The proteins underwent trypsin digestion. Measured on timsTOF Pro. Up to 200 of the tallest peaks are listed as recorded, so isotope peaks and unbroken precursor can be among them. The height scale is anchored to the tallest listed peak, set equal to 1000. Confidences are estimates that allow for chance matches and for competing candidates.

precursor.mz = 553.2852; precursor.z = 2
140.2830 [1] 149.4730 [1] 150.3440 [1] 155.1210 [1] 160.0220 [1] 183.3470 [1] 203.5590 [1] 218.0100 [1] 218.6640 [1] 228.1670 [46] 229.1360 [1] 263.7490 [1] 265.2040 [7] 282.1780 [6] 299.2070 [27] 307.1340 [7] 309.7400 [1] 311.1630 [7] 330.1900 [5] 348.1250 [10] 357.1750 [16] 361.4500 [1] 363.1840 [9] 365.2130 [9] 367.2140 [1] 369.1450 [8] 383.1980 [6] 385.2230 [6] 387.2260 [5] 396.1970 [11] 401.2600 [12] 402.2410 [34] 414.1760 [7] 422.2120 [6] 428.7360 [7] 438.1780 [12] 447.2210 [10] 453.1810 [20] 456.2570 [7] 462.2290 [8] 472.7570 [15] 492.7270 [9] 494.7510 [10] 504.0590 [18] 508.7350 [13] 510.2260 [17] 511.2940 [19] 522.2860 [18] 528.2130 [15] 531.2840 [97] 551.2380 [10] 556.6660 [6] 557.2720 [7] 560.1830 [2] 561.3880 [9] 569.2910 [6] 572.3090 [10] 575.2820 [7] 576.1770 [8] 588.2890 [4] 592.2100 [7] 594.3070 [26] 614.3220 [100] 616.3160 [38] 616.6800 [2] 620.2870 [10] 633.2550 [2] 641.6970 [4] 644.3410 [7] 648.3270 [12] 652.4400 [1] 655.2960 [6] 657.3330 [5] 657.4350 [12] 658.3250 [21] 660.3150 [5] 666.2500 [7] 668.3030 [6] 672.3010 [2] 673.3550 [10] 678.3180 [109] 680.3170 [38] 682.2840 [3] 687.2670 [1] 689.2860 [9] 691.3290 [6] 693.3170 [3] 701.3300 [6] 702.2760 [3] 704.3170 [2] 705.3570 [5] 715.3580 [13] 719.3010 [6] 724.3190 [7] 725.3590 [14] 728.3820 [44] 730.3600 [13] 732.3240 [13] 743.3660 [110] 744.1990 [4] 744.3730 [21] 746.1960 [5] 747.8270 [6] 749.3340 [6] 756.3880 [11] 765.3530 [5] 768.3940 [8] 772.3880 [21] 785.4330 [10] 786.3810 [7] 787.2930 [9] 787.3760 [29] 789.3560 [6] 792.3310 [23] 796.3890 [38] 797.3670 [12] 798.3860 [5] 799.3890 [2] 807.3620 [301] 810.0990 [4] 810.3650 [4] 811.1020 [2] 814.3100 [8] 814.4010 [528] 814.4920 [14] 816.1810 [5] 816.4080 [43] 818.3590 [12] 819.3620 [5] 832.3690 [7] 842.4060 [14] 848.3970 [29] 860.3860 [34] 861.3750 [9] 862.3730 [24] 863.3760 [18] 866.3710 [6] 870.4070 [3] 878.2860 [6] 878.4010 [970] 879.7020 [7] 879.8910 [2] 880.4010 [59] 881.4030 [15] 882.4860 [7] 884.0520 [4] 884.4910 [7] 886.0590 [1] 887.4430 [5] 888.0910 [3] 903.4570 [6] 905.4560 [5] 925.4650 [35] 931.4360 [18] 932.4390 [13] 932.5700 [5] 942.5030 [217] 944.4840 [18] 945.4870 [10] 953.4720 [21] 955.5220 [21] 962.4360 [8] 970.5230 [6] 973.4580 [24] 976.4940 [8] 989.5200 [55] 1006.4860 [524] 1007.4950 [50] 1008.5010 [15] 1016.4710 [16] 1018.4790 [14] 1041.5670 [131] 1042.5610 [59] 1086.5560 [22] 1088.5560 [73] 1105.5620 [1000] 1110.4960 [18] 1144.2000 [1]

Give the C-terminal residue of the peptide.
Arginine (R)

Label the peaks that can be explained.
y(3) +NLR (402.2410); y(4) +E (531.2840); y(5) +M[+15.9949] (678.3180); y(6) +E (807.3620); y(7) +A (878.4010); y(8) +K (1006.4860); b(2) +VK (228.1670); b(3) +A (299.2070); b(5) +EM[+15.9949] (575.2820); b(6) +E (704.3170); b(7) +N (818.3590); b(8) +L (931.4360); y(3)-NH3 (385.2230); y(5)-CH4SO (614.3220); y(5)-H2O (660.3150); y(6)-CH4SO (743.3660); y(6)-H2O (789.3560); y(7)-CH4SO (814.4010); y(7)-H2O (860.3860); y(7)-NH3 (861.3750); y(8)-H2O++ (494.7510); b(3)-NH3 (282.1780); b(5)-H2O (557.2720); a(8) (903.4570); prec (1105.5620); internal ENL (357.1750); y(6)-CH4SO iso1 (744.3730); b(7) iso1 (819.3620); b(8) iso1 (932.4390); y(8) iso1 (1007.4950); y(8) iso2 (1008.5010)

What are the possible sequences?
VKAEM[+15.9949]ENLR, 99%

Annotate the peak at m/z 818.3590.
That's b(7) at m/z 818.3590, in other words the first 7 residues (VKAEMEN), charge 1+.

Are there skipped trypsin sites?
Yes; the enzyme missed 1, after K2.

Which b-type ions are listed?
b2, b3, b5, b6, b7 and b8.

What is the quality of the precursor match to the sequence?
Calculated m/z: 553.2871; error: -3.5 ppm.